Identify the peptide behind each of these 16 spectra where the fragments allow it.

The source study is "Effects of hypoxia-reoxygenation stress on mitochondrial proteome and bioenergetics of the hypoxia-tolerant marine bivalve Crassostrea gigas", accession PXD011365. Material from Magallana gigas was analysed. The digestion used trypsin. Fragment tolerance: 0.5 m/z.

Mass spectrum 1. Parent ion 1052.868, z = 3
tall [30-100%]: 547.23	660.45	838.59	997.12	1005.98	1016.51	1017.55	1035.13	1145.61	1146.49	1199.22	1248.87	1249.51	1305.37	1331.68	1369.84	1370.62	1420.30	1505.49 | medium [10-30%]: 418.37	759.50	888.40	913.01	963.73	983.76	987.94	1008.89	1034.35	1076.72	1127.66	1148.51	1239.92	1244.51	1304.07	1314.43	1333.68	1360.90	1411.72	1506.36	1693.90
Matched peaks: none made
Matches: unassigned

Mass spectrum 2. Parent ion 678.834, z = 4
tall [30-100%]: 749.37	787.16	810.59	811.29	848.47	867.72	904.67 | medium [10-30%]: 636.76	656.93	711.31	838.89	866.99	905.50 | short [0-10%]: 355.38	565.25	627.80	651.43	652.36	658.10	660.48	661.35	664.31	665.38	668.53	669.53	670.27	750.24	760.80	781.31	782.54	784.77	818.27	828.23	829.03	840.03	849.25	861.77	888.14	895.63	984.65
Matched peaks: none made
Matches: no peptide assigned

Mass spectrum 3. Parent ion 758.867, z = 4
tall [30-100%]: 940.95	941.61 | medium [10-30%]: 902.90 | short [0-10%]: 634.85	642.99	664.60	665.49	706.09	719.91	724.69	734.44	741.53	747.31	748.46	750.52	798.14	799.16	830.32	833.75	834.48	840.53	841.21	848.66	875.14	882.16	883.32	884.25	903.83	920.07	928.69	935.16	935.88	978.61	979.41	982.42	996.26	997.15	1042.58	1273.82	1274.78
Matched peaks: none made
Matches: none found

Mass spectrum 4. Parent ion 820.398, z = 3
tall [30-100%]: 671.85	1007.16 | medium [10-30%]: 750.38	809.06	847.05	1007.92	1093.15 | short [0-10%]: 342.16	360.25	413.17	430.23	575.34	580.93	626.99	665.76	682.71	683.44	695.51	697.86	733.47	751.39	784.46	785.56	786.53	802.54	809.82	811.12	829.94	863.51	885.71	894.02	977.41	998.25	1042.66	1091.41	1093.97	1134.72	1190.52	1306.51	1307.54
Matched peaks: none made
Matches: not identified

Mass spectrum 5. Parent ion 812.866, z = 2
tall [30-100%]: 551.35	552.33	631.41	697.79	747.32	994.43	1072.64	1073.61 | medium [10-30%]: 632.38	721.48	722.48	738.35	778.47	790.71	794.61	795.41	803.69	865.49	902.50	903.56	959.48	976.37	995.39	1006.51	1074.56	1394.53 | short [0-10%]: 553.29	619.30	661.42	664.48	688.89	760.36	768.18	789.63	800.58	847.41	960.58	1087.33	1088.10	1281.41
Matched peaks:
| m/z | ion |
|---|---|
| 619.30 | b_6 |
| 803.69 | precursor-H2O++ |
| 1006.51 | y_9 |
| 1281.41 | b_12 |
| 1394.53 | b_13 |
Matches:
#1 DGSETEGPSYEELVL (confidence 0.55)

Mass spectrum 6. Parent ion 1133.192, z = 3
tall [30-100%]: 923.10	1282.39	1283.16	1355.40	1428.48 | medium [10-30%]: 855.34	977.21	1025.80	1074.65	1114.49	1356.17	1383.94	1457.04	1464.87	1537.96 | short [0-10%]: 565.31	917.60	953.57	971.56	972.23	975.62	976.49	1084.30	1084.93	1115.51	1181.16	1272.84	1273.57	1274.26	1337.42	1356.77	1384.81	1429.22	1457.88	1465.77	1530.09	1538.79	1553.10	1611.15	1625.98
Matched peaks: none made
Matches: none found

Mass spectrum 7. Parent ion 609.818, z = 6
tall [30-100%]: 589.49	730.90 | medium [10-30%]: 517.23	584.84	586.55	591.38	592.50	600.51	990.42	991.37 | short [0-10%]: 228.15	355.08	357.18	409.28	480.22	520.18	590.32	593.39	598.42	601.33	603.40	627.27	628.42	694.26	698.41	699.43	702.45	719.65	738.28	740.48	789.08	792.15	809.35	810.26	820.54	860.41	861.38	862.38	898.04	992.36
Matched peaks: none made
Matches: unidentified

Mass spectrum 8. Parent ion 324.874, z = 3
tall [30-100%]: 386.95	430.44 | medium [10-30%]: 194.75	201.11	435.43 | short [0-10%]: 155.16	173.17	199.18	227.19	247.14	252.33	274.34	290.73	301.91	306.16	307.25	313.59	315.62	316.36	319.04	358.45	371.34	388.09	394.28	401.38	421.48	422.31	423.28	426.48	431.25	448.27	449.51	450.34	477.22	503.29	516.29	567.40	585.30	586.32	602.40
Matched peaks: none made
Matches: not identified

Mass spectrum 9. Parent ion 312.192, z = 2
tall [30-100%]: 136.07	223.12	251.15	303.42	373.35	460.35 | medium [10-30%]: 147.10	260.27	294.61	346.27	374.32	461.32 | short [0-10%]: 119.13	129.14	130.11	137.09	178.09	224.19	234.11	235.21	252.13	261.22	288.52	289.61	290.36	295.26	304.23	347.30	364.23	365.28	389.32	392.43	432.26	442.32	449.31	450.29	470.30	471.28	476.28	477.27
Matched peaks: none made
Matches: unassigned

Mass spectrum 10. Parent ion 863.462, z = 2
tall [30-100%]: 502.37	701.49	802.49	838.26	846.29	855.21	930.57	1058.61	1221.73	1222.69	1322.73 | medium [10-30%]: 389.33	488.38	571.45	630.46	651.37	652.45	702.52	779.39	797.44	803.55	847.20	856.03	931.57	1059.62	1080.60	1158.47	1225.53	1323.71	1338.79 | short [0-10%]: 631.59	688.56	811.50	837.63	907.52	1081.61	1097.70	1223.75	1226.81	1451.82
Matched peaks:
| m/z | ion |
|---|---|
| 571.45 | b_5 |
| 651.37 | b_6-NH3 |
| 688.56 | y_6 |
| 779.39 | b_7-NH3 |
| 907.52 | b_8-H2O |
| 930.57 | y_8 |
| 931.57 | y_8 isotope |
| 1058.61 | y_9 |
| 1059.62 | y_9 isotope |
Matches:
#1 (+42.01)-QDALTPKELAQSLNR (confidence 0.35)

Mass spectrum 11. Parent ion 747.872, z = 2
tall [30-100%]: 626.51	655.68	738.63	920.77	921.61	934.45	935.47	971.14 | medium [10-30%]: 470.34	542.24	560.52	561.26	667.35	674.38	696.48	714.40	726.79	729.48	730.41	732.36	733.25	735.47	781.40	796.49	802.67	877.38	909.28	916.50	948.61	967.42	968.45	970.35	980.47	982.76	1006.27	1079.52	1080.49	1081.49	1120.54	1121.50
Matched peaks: none made
Matches: none found

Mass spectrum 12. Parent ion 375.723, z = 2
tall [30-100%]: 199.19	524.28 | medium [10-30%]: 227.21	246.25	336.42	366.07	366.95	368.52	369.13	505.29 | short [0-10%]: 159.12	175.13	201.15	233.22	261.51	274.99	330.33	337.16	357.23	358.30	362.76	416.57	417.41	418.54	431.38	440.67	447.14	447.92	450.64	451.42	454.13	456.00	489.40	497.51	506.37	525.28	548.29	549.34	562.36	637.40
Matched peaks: none made
Matches: not identified

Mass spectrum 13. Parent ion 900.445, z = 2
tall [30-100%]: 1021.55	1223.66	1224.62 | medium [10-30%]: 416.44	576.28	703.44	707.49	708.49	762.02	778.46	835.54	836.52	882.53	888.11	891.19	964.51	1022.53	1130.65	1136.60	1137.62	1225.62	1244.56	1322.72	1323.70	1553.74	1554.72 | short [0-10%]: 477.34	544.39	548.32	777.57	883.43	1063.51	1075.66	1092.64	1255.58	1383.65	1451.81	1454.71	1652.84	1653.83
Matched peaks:
| m/z | ion |
|---|---|
| 416.44 | y_4 |
| 477.34 | b_4 |
| 544.39 | y_5 |
| 548.32 | a_5 |
| 576.28 | b_5 |
| 707.49 | y_6 |
| 708.49 | y_6 isotope |
| 762.02 | y_14++ |
| 778.46 | b_7 |
| 835.54 | y_7 |
| 836.52 | y_7 isotope |
| 891.19 | precursor-H2O++ |
| 964.51 | b_9 or y_8 |
| 1021.55 | y_9 |
| 1022.53 | y_9 isotope |
| 1075.66 | b_10-NH3 |
| 1092.64 | b_10 |
| 1136.60 | y_10 |
| 1137.62 | y_10 isotope |
| 1223.66 | y_11 |
| 1224.62 | y_11 isotope |
| 1255.58 | b_11 |
| 1322.72 | y_12 |
| 1323.70 | y_12 isotope |
| 1383.65 | b_12 |
| 1451.81 | y_13 |
| 1454.71 | b_13 |
| 1553.74 | b_14 |
| 1554.72 | b_14 isotope |
| 1652.84 | b_15 |
| 1653.83 | b_15 isotope |
Matches:
#1 YLAEVSDGEQYQAVVK selected as M+1 (confidence 0.90)

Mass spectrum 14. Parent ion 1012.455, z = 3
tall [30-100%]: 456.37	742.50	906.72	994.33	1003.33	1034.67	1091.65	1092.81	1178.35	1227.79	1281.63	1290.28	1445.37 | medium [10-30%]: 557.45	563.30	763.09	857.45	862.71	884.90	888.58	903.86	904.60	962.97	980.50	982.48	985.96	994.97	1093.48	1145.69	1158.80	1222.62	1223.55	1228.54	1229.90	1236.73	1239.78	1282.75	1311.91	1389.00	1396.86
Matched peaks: none made
Matches: not identified

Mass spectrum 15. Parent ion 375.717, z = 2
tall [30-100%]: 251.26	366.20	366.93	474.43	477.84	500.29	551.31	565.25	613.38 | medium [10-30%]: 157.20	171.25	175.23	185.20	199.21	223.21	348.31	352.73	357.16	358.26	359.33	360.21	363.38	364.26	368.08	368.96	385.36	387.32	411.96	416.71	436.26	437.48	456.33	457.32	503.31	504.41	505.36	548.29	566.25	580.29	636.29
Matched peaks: none made
Matches: not identified

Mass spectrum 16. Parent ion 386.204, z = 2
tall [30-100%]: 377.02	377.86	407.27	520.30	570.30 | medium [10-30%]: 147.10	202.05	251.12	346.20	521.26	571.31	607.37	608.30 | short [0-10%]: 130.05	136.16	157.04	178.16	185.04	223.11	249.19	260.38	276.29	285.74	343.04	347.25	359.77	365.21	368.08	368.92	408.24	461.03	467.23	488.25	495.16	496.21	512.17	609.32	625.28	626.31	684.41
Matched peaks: none made
Matches: not identified